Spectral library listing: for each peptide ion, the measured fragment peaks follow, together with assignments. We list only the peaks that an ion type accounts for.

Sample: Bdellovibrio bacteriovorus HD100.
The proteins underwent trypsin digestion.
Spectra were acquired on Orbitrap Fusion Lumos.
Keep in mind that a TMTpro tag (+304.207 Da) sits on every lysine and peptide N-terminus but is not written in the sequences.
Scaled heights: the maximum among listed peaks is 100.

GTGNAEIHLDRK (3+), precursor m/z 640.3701
304.213;70 [y2++],
451.322;78 [y1],
478.285;25 [y5-NH3++],
486.799;30 [y5++],
542.790;46 [b8++],
543.342;59 [y6++],
607.419;40 [y2],
634.349;46 [b4],
634.696;69 [precursor-NH3+++],
705.382;30 [b5],
722.445;22 [y3],
779.443;19 [y11++],
834.426;100 [b6],
947.510;44 [b7],
972.587;28 [y5],
1084.567;28 [b8],
1285.760;22 [y8],
1312.678;56 [b10]
Certainty: secure, 99%

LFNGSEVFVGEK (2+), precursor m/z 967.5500
305.214;30 [tag ion],
390.303;20 [a1],
418.298;61 [b1],
451.319;58 [y1],
565.365;24 [b2],
580.363;11 [y2],
637.382;100 [y3],
651.411;7 [a3],
679.406;28 [b3],
736.449;39 [y4],
823.458;18 [b5],
883.520;41 [y5],
952.505;43 [b6],
958.536;10 [precursor-H2O++],
959.022;40 [precursor-NH3++],
982.585;13 [y6],
1051.569;50 [b7],
1111.635;11 [y7],
1198.642;46 [b8],
1255.669;10 [y9],
1297.705;39 [b9],
1369.724;14 [y10],
1483.771;17 [b11],
1516.806;14 [y11]
Certainty: secure, 99%

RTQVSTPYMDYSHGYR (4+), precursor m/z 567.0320
110.071;10 [immonium H],
136.075;21 [immonium Y],
175.119;14 [y1],
225.098;3 [int SH],
233.128;6 [int PY-CO],
247.074;3 [int MD],
251.103;3 [int YS],
261.123;4 [int PY],
266.634;20 [y4++],
310.151;9 [y5++],
338.184;4 [y2],
345.713;3 [b3++],
391.682;6 [y6++],
395.203;26 [y3],
395.248;3 [b4++],
438.765;12 [b5++],
480.283;17 [b6-H2O++],
489.288;100 [b6++],
528.808;6 [b7-H2O++],
532.261;24 [y4],
537.814;8 [b7++],
619.292;29 [y5],
619.347;46 [b8++],
742.379;49 [b10++],
782.356;18 [y6],
823.911;4 [b11++],
897.384;26 [y7],
977.568;5 [b6],
1028.425;12 [y8],
1191.491;5 [y9],
1288.539;5 [y10]
Certainty: secure, 99%

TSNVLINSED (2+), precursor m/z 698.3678
189.087;4 [int SE-CO],
199.071;2 [int SE-H2O],
202.082;7 [int SN],
217.081;11 [int SE],
228.134;4 [int IN],
245.076;12 [y2-H2O],
263.087;4 [y2],
297.155;3 [int INS-H2O],
305.214;2 [tag ion],
313.113;5 [int NSE-H2O],
315.165;2 [int INS],
331.124;5 [int NSE],
332.107;4 [y3-H2O],
350.119;4 [y3],
406.261;7 [b1],
446.151;4 [y4-H2O],
447.134;3 [y4-NH3],
464.161;2 [y4],
493.294;3 [b2],
579.341;2 [a3],
589.327;2 [b3-H2O],
607.335;57 [b3],
678.409;18 [a4],
688.392;1 [b4-H2O],
706.404;100 [b4],
791.493;7 [a5],
802.456;2 [b5-NH3],
819.487;80 [b5],
904.575;2 [a6],
932.570;15 [b6],
1046.616;4 [b7]
Certainty: secure, 99%

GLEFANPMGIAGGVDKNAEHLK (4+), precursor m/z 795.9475
286.121;24 [int PMG],
305.213;9 [tag ion],
333.156;12 [int FAN],
362.237;9 [b1],
451.319;48 [y1],
475.318;14 [b2],
564.404;14 [y2],
604.362;67 [b3],
749.088;30 [y16+++],
751.428;45 [b4],
822.466;53 [b5],
888.513;38 [y11++],
908.518;13 [a6],
924.031;54 [y12++],
936.510;100 [b6],
980.581;16 [y13++],
1009.089;48 [y14++],
1123.128;15 [y16++]
Certainty: secure, 99%